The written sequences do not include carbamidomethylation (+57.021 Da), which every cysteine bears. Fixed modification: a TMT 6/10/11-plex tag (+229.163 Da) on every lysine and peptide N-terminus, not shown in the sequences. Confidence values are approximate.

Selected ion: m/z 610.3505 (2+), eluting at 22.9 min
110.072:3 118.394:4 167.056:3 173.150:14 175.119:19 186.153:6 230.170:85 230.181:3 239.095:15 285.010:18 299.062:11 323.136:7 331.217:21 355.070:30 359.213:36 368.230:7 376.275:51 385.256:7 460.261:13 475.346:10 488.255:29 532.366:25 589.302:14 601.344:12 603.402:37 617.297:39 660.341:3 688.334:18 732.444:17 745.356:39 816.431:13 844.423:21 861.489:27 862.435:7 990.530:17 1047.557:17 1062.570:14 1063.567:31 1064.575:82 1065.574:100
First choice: EEEAGVK (prob. 0.99)
PTMs: only the fixed ones | Monoisotopic mass: 1218.6862 Da | Error: +0.2 ppm | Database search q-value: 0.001 | Observed mass: 1218.686 Da | Residues the ladder does not order: none
Assignments:
230.170,cleaved tag
331.217,a1
359.213,b1
376.275,y1
460.261,a2
475.346,y2
488.255,b2
532.366,y3
589.302,a3
601.344,precursor-H2O++
603.402,y4
617.297,b3
660.341,a4
688.334,b4
732.444,y5
745.356,b5
816.431,a6
844.423,b6
861.489,y6

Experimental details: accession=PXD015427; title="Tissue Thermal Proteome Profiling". The sample was obtained from Rattus norvegicus. The enzyme used for digestion was trypsin. The spectra come from Q Exactive, and fragmentation was by HCD.